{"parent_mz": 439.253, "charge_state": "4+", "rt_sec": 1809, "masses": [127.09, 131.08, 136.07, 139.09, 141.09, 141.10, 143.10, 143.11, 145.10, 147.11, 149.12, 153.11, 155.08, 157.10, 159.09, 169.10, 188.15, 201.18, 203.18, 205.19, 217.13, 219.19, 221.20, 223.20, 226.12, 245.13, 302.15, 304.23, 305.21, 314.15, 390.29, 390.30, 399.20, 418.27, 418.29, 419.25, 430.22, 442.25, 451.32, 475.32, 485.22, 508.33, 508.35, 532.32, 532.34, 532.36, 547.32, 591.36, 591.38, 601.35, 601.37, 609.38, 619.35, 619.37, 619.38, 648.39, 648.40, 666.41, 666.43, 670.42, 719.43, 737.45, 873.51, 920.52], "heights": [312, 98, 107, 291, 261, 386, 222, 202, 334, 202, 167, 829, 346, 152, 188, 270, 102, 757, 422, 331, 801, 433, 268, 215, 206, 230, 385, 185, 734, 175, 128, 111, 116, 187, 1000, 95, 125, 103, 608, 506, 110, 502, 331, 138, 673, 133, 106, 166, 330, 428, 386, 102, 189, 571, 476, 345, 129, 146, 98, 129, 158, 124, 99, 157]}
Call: [iTRAQ8plex]-LGGSPFGPAGTGK[iTRAQ8plex] - 99%
Chemical formula: C65[13C]14H128N20[15N]2O22; Theoretical neutral mass: 1752.9984 Da; Share of listed intensity explained: 35%; Bonds covered: 10 of 12; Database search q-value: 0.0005; Protein's organism: Felis catus; Measured neutral mass: 1752.983 Da; Residues the ladder does not order: P5-G7
Fragment matches: 451.32 (y1), 508.33 (y2), 609.38 (y3), 666.41 (y4), 737.45 (y5), 418.29 (b1), 475.32 (b2), 532.34 (b3), 619.37 (b4), 920.52 (b7), 591.38 (y3-H2O), 648.40 (y4-H2O), 719.43 (y5-H2O), 873.51 (y7-H2O), 601.37 (b4-H2O), 390.30 (a1), 226.12 (int(GPA)), 305.21 (whole tag)

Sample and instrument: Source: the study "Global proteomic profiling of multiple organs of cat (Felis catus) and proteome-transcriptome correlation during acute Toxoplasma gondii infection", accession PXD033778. The sample material stems from Felis catus. Experimental condition: time: 7 days post-infection. Proteins were digested with trypsin. Instrument used: TripleTOF 5600.